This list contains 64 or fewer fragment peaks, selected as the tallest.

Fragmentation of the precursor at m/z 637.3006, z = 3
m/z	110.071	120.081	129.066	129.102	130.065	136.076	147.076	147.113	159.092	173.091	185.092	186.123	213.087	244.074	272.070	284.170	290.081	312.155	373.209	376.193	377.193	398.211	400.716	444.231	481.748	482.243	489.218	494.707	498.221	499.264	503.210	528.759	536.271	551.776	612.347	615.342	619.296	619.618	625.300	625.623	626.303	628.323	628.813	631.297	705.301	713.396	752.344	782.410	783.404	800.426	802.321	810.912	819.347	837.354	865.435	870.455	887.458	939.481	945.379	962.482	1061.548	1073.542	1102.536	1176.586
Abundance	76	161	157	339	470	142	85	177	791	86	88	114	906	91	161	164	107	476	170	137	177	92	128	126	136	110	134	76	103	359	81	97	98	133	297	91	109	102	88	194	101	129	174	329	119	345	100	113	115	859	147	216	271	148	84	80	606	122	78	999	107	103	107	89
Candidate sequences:
1. EC(+57.02)GKTFNWSSTLTNHK (99%)
Elemental formula: C82H124N24O27S; Precursor error: +0.6 ppm
Peak labels: y1 (147.113), y2 (284.170), y3 (398.211), y4 (499.264), y5 (612.347), y6 (713.396), y7 (800.426), y7(2+) (400.716), y8 (887.458), y8(2+) (444.231), y9 (1073.542), y13(2+) (782.410), y14(2+) (810.912), b2 (290.081), b7 (837.354), y1-H2O (129.102), y4-NH3 (482.243), y7-NH3 (783.404), y9-NH3(2+) (528.759), b2-H2O (272.070), b6-H2O (705.301), b7-H2O (819.347), b8-H2O(2+) (503.210), precursor-H2O(3+) (631.297), int GK (186.123), immonium H (110.071), immonium F (120.081), immonium W (159.092)

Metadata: Experimental condition: run type: standard. The fragments were produced by HCD. These are synthetic peptides, not a digest.